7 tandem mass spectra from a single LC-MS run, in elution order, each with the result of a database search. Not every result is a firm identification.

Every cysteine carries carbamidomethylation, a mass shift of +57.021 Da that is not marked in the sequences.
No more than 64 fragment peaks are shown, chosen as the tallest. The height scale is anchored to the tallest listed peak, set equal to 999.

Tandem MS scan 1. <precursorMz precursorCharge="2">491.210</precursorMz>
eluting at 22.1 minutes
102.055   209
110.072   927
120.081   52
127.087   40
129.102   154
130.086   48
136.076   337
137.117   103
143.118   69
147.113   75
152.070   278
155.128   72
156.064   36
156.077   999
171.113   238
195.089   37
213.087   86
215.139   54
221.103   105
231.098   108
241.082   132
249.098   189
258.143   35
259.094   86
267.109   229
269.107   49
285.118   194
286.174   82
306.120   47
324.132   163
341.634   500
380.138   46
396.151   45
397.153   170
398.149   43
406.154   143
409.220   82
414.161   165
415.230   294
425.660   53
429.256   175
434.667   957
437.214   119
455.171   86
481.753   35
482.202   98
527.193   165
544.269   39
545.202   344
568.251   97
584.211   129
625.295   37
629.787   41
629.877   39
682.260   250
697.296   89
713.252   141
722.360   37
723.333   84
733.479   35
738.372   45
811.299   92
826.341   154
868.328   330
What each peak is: 102.06: E immonium | 110.07: H immonium | 143.12: a2+ | 156.08: y1+ | 171.11: b2+ | 231.10: internal EE-CO | 241.08: internal EE-H2O | 259.09: internal EE | 267.11: y2-H2O+ | 269.11: internal HM | 285.12: y2+ | 306.12: internal GEH-H2O | 324.13: internal GEH | 341.63: y5++ | 380.14: internal EHM-H2O | 396.15: y3-H2O+ | 397.15: y6-H2O++ | 398.15: internal EHM | 406.15: y6++ | 409.22: a4+ | 414.16: y3+ | 425.66: y7-H2O++ | 434.67: y7++ | 437.21: b4+ | 455.17: internal GEHM | 482.20: parent-H2O++ | 527.19: y4-H2O+ | 545.20: y4+ | 568.25: b5+ | 682.26: y5+ | 697.30: b6+ | 811.30: y6+ | 826.34: b7+ | 868.33: y7+
Call: IGEHMEEH
Conf.: 0.99
Modifications: none
Intensity explained: 72%
Source protein: Thioredoxin reductase 1, cytoplasmic (TXNRD1, Q16881)
Location: 386-393

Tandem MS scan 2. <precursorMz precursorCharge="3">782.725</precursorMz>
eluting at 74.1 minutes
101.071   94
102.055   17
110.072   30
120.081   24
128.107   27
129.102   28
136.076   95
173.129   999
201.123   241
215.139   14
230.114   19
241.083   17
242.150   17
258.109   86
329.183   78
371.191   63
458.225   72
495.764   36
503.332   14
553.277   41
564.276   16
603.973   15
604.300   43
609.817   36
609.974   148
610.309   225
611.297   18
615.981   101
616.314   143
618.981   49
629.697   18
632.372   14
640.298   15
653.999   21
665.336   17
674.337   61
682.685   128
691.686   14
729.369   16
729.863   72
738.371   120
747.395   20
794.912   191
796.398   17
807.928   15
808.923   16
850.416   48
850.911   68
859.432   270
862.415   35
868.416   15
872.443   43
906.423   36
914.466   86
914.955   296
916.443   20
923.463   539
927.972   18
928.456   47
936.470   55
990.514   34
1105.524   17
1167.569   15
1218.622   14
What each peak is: 101.07: Q immonium | 102.06: E immonium | 129.10: y1-H2O+ | 329.18: internal SIQ | 371.19: internal IQE | 458.23: internal SIQE | 495.76: y8++ | 503.33: y4+ | 553.28: y9++ | 609.82: y10++ | 632.37: y5+ | 665.34: y11-H2O++ | 674.34: y11++ | 682.69: y17+++ | 729.37: y12-H2O++ | 729.86: y12-NH3++ | 738.37: y12++ | 747.40: y6+ | 794.91: y13++ | 850.42: y14-H2O++ | 850.91: y14-NH3++ | 859.43: y14++ | 862.42: y7+ | 914.47: y15-H2O++ | 914.96: y15-NH3++ | 923.46: y15++ | 990.51: y8+ | 1218.62: y10+
Call: (carb)-Q(deam)KSIQEIQELDKDDESLRK
Conf.: 0.45
Alternatives: (carb)-QKSIQEIQELDKDDESLRK with an M+1 precursor (prob. 0.35)
Source protein: Rho GDP-dissociation inhibitor 1 (ARHGDIA, P52565)
Location: 32-50

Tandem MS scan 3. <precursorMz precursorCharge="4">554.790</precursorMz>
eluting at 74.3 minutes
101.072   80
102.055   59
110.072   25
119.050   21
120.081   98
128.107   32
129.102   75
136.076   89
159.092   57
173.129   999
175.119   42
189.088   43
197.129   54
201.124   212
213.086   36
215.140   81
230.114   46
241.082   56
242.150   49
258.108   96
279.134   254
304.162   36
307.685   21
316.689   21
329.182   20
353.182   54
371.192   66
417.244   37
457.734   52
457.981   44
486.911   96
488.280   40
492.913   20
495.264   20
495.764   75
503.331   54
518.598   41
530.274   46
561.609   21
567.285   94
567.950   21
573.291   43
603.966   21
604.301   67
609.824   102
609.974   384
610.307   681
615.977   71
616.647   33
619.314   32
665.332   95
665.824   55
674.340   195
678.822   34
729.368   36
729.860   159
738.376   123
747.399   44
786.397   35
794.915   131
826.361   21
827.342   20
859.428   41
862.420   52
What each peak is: 101.07: Q immonium | 102.06: E immonium | 129.10: y1-H2O+ | 307.69: y5-H2O++ | 316.69: y5++ | 329.18: internal SIQ | 353.18: internal IQE-H2O | 371.19: internal IQE | 495.76: y8++ | 503.33: y4+ | 530.27: y13+++ | 573.29: y14+++ | 609.82: y10++ | 615.98: y15+++ | 665.33: y11-H2O++ | 665.82: y11-NH3++ | 674.34: y11++ | 729.37: y12-H2O++ | 729.86: y12-NH3++ | 738.38: y12++ | 747.40: y6+ | 786.40: y13-NH3++ | 794.92: y13++ | 859.43: y14++ | 862.42: y7+
Call: (ac)-KSIQEIQELDKDDESLRK
Conf.: 0.80
Alternatives: K(ac)SIQEIQELDKDDESLRK (prob. 0.20)
Source protein: Rho GDP-dissociation inhibitor 1 (ARHGDIA, P52565)
Location: 33-50

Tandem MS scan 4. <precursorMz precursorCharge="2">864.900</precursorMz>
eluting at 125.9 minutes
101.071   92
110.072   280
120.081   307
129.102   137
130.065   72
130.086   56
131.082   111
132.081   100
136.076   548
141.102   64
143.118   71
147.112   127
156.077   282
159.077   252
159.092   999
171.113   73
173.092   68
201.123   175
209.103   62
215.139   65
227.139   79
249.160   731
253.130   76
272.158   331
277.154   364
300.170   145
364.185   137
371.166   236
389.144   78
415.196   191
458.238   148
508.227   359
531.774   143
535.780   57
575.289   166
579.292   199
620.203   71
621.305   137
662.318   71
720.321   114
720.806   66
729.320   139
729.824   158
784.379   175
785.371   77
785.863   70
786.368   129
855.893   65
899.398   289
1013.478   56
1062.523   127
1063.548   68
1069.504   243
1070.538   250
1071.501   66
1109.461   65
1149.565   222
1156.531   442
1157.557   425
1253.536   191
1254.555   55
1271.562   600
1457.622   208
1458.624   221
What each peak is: 110.07: H immonium | 131.08: a2+ | 136.08: Y immonium | 143.12: internal GL-CO | 156.08: y1+ | 159.08: b2+ | 159.09: W immonium | 171.11: internal GL | 249.16: internal YL-CO | 272.16: b3+ | 277.15: internal YL | 300.17: internal LW | 371.17: y4+ | 389.14: internal WDS | 415.20: internal LWD | 458.24: b4+ | 508.23: y5+ | 621.31: y6+ | 720.32: y13-H2O++ | 729.32: y13++ | 729.82: y13++ isotope | 784.38: y7+ | 785.86: y14++ | 786.37: y14++ isotope | 855.89: parent-H2O++ | 899.40: y8+ | 1069.50: y10+ | 1156.53: y11+ | 1253.54: y12-H2O+ | 1271.56: y12+ | 1457.62: y13+ | 1458.62: y13+ isotope
Call: SALWDSGLDYLHGTGH
Conf.: 0.99
Modifications: none
Intensity explained: 69%
Source protein: Xaa-Pro aminopeptidase 1 (XPNPEP1, Q9NQW7)
Location: 474-489

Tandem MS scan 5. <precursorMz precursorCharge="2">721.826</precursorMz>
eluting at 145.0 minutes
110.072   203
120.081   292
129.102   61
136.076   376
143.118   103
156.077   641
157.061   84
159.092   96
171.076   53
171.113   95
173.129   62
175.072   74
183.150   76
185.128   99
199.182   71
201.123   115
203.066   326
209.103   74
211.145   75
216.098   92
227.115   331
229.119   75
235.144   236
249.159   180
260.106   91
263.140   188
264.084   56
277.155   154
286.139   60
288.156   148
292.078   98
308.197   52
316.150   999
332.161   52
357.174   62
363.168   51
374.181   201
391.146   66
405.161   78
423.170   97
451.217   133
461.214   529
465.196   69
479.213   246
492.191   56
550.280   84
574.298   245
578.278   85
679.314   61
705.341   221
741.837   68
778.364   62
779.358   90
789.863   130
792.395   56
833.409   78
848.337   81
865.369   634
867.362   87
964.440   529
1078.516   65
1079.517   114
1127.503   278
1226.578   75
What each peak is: 110.07: H immonium | 120.08: F immonium | 136.08: Y immonium | 156.08: y1+ | 173.13: internal IS-CO | 175.07: a2+ | 201.12: internal IS | 203.07: b2+ | 209.10: y2-H2O+ | 227.12: y2+ | 229.12: internal DI | 235.14: internal YV-CO | 249.16: internal IY-CO | 260.11: internal VC | 263.14: internal YV | 264.08: internal CM-CO | 277.16: internal IY | 288.16: a3+ | 292.08: internal CM | 316.15: b3+ | 332.16: internal MIS | 374.18: y3+ | 391.15: internal VCM | 405.16: internal CMI | 423.17: internal YVC | 451.22: a4+ | 461.21: y4+ | 479.21: b4+ | 492.19: internal CMIS | 574.30: y5+ | 578.28: b5+ | 705.34: y6+ | 865.37: y7+ | 964.44: y8+ | 1127.50: y9+
Call: SDIYVCMISFAH
Conf.: 0.99
Modifications: only the fixed ones
Intensity explained: 78%
Source protein: Rab GDP dissociation inhibitor beta (GDI2, P50395)
Location: 330-341

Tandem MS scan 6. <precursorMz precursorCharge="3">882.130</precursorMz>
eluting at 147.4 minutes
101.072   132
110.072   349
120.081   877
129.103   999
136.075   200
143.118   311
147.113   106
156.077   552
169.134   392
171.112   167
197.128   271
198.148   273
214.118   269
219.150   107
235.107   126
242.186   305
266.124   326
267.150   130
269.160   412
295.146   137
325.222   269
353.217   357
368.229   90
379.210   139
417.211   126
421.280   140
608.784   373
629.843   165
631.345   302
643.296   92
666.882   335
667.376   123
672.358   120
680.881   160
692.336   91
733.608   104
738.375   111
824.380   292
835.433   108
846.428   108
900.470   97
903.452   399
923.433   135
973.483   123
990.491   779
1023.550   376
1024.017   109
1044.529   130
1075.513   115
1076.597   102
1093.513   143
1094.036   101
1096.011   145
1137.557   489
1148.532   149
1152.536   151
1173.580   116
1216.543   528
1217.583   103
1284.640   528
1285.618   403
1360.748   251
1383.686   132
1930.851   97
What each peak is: 101.07: Q immonium | 110.07: H immonium | 120.08: F immonium | 136.08: Y immonium | 156.08: y1+ | 242.19: b2+ | 269.16: y2+ | 325.22: internal KPV | 368.23: y3+ | 421.28: b4-NH3+ | 631.35: b12++ | 672.36: b13-NH3++ | 680.88: b13++ | 846.43: y7+ | 903.45: y8+ | 990.49: y9+ | 1076.60: b10+ | 1137.56: y10+ | 1284.64: y11+ | 1360.75: b13+ | 1383.69: y12+
Call: LKPVPVAQENQGVFFSGDSYLVLH
Conf.: 0.90
Modifications: none
Intensity explained: 43%
Source protein: Macrophage-capping protein (CAPG, P40121)
Location: 29-52

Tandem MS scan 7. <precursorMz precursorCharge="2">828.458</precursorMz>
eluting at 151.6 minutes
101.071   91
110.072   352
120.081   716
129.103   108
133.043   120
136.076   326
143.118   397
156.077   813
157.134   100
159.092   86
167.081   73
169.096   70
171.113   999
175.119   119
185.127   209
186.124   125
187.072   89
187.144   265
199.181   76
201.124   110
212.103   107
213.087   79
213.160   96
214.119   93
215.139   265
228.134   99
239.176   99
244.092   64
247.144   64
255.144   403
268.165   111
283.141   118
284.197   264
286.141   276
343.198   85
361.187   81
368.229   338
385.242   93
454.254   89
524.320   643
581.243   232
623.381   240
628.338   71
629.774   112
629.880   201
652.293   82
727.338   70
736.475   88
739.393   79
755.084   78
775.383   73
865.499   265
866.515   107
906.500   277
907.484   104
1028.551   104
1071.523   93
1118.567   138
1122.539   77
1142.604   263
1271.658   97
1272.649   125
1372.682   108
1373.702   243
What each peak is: 110.07: H immonium | 136.08: Y immonium | 143.12: a2+ | 156.08: y1+ | 157.13: internal AL-CO | 171.11: b2+ | 185.13: internal AL | 187.14: internal LT-CO | 213.16: internal LV | 215.14: internal LT | 244.09: internal EN | 255.14: y2+ | 284.20: b3+ | 368.23: y3+ | 385.24: b4+ | 524.32: y5+ | 623.38: y6+ | 628.34: b6+ | 736.48: y7+ | 865.50: y8+ | 1142.60: y10+ | 1271.66: y11+
Call: VALTENYELVGVIVH
Conf.: 0.99
Modifications: none
Intensity explained: 55%
Source protein: Ubiquitin carboxyl-terminal hydrolase 24 (USP24, Q9UPU5)
Location: 1948-1962

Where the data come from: The sample comes from Homo sapiens. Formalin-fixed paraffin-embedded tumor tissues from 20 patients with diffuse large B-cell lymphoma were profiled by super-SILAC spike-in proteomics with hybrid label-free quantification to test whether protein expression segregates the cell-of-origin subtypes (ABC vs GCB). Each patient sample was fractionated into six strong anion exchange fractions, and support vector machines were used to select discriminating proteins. The sample: material: formalin-fixed paraffin-embedded tumor tissue; clinical group: diffuse large B-cell lymphoma; mixed: patient tumor and super-SILAC cell line standard; extract: tryptic peptides, strong anion exchange fractionation. Precursors were fragmented using HCD.